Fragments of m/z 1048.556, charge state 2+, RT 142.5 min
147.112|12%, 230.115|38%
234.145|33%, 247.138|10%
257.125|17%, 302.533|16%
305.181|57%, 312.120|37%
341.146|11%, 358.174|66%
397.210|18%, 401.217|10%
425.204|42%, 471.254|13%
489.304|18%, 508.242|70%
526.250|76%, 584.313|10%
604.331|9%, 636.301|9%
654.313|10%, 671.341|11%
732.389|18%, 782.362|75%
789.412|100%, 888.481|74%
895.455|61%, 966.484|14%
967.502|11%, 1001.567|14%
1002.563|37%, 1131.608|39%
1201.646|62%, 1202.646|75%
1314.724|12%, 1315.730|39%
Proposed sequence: [Gln->pyro-Glu]-QAEITQQIAEIVGGADALASK, probability 90%
PTMs: cyclisation to pyroglutamate on the N-terminus
Intensity explained: 84%
Fragment ions:
147.112,y1
234.145,y2
305.181,y3
489.304,y5
604.331,y6
732.389,y8
789.412,y9
888.481,y10
1001.567,y11
1201.646,y13
1314.724,y14
312.120,b3
425.204,b4
526.250,b5
654.313,b6
782.362,b7
895.455,b8
966.484,b9
508.242,b5-H2O
636.301,b6-H2O
397.210,a4
230.115,int(TQ)
257.125,int(QQ)
358.174,int(TQQ)
471.254,int(ITQQ)
1202.646,y13+i

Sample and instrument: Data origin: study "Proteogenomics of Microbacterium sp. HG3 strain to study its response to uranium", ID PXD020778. The biological source of the sample is Microbacterium sp. Experimental condition: strain: HG3. Protease: trypsin. Acquired on Q Exactive HF.